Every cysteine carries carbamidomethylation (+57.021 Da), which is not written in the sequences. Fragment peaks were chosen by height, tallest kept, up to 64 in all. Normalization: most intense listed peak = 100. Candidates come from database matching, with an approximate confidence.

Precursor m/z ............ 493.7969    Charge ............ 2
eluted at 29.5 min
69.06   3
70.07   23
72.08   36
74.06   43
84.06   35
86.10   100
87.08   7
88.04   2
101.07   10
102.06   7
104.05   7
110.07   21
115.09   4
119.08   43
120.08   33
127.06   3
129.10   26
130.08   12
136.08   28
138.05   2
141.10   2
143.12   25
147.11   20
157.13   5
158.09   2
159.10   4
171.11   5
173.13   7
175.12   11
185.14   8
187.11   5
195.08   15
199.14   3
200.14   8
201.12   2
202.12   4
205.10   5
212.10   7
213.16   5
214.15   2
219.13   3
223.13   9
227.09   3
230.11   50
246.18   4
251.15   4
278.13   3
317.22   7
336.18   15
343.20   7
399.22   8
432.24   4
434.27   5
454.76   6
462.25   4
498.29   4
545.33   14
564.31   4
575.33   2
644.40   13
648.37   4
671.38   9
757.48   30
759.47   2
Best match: TQLVLDAVK
Reliability: very high
Modifications: none; Elemental formula: C44H79N11O14; Calculated mass: 985.5808 Da; Share of listed intensity explained: 50%; Bonds covered: 7 of 8; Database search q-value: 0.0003
Peak labels: 147.11 y1, 246.18 y2, 317.22 y3, 432.24 y4, 545.33 y5, 644.40 y6, 757.48 y7, 230.11 b2, 343.20 b3, 434.27 y8-H2O++, 212.10 b2-H2O, 74.06 a1, 202.12 a2, 143.12 internal AV-CO, 171.11 internal AV, 213.16 internal LV, 399.22 internal VLDA, 72.08 immonium V, 86.10 immonium L/I, 88.04 immonium D, 101.07 immonium Q

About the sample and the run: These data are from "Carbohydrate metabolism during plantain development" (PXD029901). Sample: Musa AAB Group. Lyophilized fruit pulp; phenol extraction with ammonium acetate precipitation; 20 µg protein trypsin digested, C18 spin column cleanup; Ultimate 3000 UPLC with Q Exactive Orbitrap; label-free quantification in Progenesis with Mascot search. Sample details: material: fruit pulp; extract: phenol extraction, ammonium acetate precipitation, tryptic digest. The digest was prepared with trypsin. What were the spectra measured on? Q Exactive.